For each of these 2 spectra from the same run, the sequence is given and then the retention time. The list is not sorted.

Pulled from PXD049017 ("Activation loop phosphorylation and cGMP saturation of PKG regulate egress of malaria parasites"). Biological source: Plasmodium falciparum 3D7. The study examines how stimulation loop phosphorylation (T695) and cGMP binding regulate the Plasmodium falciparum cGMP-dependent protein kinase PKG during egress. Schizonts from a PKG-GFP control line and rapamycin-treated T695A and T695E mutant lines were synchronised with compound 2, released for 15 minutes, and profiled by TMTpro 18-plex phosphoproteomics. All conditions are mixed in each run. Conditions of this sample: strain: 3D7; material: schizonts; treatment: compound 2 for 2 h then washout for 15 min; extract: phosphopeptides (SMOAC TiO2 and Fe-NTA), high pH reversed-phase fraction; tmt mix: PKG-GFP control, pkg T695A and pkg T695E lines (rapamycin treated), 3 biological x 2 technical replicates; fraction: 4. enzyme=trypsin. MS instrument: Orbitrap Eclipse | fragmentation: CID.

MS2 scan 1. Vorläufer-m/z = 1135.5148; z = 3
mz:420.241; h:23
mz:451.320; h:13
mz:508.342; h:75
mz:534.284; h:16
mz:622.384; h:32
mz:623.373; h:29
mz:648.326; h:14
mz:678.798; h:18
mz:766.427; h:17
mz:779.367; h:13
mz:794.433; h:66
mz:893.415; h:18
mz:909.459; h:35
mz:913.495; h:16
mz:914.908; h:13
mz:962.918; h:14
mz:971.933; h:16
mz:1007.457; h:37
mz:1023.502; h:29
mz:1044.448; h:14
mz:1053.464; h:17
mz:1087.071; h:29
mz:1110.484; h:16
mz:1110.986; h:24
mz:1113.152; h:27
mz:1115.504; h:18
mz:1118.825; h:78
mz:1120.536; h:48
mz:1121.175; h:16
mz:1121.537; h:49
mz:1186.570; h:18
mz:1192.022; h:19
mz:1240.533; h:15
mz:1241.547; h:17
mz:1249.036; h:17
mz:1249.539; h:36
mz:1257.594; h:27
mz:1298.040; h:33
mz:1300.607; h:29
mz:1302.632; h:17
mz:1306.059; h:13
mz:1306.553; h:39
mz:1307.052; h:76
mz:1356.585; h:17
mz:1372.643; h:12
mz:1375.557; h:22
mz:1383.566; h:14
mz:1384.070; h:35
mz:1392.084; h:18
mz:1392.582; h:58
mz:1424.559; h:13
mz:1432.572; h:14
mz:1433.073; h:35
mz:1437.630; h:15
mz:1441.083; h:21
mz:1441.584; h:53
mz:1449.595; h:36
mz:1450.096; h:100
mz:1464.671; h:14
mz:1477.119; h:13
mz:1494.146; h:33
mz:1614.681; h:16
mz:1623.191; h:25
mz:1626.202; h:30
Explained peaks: 420.241 b1 | 451.320 y1 | 508.342 y2 | 534.284 b2 | 622.384 y3 | 648.326 b3 | 779.367 b4 | 794.433 y5 | 893.415 b5 | 909.459 y6 | 962.918 b14-NH3^2 | 1007.457 b6 | 1023.502 y7 | 1044.448 b15-NH3^2 | 1120.536 b7 | 1121.537 b7 iso1 | 1186.570 y8 | 1257.594 b8 | 1300.607 y9 | 1306.059 b19^2 | 1306.553 b19^2 iso1 | 1307.052 b19^2 iso2 | 1383.566 b21-NH3^2 | 1384.070 b21-NH3^2 iso1 | 1392.084 b21^2 | 1392.582 b21^2 iso1
Putative peptide: [TMTpro]-DNNMNNIHNNNNNNYNYNN[Deamidated]GDNGK[TMTpro] 95%
Elution time: 40.0 minutes

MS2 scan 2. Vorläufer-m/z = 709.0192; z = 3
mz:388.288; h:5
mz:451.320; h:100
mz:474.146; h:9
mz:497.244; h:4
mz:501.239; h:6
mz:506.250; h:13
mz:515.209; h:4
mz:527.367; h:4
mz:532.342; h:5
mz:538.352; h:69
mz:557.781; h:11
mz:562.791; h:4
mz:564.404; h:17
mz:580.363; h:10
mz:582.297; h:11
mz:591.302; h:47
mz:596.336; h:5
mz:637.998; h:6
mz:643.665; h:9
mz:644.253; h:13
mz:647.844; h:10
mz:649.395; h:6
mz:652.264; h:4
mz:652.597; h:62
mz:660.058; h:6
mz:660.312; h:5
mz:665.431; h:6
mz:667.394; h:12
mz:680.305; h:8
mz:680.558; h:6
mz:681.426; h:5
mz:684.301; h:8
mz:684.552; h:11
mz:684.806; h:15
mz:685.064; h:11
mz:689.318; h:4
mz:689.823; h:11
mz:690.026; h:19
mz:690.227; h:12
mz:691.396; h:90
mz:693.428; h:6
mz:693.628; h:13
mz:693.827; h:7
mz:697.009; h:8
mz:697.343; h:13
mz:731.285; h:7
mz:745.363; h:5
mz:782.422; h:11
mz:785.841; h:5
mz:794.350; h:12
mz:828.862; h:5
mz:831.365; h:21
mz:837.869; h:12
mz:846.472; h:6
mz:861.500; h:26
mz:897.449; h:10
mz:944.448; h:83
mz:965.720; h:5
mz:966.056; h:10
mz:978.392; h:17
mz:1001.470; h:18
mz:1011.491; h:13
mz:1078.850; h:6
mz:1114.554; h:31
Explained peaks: 451.320 y1 | 474.146 int(NDDE) | 497.244 y6-H2O^2 | 506.250 y6^2 | 538.352 y2 | 562.791 y7^2 | 582.297 y8-H2O^2 | 591.302 y8^2 | 647.844 y9^2 | 667.394 y3 | 782.422 y4 | 831.365 b4 | 846.472 b5-H3PO4 | 897.449 y5 | 944.448 b5 | 1001.470 b6 | 1011.491 y6 | 1114.554 b7
Putative peptide: [TMTpro]-S[Phospho]MDLIGLNDDESK[TMTpro] 99%
Elution time: 109.9 minutes